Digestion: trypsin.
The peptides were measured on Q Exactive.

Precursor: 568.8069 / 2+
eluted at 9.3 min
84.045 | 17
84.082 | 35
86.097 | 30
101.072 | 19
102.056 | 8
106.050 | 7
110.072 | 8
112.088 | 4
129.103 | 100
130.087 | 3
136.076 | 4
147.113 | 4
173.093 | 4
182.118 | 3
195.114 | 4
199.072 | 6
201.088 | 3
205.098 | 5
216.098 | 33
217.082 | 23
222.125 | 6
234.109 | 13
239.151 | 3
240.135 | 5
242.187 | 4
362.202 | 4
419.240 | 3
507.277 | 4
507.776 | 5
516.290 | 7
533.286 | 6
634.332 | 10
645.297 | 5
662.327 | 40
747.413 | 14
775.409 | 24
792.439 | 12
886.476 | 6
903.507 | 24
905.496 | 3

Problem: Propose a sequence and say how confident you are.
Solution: RYVNELKQS [99%]

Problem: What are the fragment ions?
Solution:
662.327,b5
84.082,immonium K-NH3
216.098,y2-H2O
86.097,immonium L/I
903.507,b7
775.409,b6
217.082,y2-NH3
101.072,immonium Q
84.045,immonium E-H2O
747.413,a6
234.109,y2
634.332,a5
102.056,immonium E
106.050,y1
516.290,b8++
533.286,b4
886.476,b7-NH3
645.297,b5-NH3
507.776,b8-NH3++
136.076,immonium Y
507.277,b8-H2O++
362.202,y3
242.187,internal-LK
112.088,immonium R-NH3
419.240,b3

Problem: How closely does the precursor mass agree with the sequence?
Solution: The calculated value is m/z 568.8066, and the resulting error is +0.6 ppm.

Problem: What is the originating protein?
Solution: Peptidase M48 domain-containing protein (NITMOv2_1069, A0A0K2G986), residues 412 to 420.

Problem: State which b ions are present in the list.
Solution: b3, b4, b5, b6, b7 and b8.